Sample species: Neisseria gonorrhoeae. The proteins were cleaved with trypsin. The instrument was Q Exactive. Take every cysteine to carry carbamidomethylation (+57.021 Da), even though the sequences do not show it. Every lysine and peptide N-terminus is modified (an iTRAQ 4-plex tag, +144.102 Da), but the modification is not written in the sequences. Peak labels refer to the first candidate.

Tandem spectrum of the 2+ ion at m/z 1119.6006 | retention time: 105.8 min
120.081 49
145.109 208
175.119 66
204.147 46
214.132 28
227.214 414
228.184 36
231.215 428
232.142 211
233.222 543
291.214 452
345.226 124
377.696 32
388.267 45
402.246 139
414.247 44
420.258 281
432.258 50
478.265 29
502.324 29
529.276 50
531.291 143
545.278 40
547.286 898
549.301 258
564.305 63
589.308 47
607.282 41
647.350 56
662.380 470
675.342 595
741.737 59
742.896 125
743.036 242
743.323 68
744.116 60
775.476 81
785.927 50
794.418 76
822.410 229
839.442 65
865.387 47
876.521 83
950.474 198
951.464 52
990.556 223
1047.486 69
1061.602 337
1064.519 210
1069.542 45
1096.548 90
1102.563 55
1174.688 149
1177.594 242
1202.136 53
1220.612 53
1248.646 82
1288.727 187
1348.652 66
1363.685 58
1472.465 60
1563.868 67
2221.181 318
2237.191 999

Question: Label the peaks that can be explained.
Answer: 291.214 = y1+; 420.258 = y2+; 549.301 = y3+; 662.380 = y4+; 775.476 = y5+; 876.521 = y6+; 990.556 = y7+; 1061.602 = y8+; 531.291 = y8++; 1174.688 = y9+; 1288.727 = y10+; 1563.868 = y12+; 232.142 = b1+; 345.226 = b2+; 432.258 = b3+; 547.286 = b4+; 675.342 = b5+; 822.410 = b6+; 950.474 = b7+; 1064.519 = b8+; 1177.594 = b9+; 1248.646 = b10+; 402.246 = y2-H2O+; 414.247 = b3-H2O+; 529.276 = b4-H2O+; 1047.486 = b8-NH3+; 204.147 = a1+; 647.350 = a5+; 794.418 = a6+; 120.081 = immonium F; 145.109 = tag ion

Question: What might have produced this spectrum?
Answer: SLSDQFQNLANTILEEK (0.99)

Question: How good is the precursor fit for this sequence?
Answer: Calc. m/z 1119.5964, error +3.7 ppm.

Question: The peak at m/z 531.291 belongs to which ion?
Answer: m/z 531.291 is identified as y8++, representing the last 8 residues (ANTILEEK), charge 2+.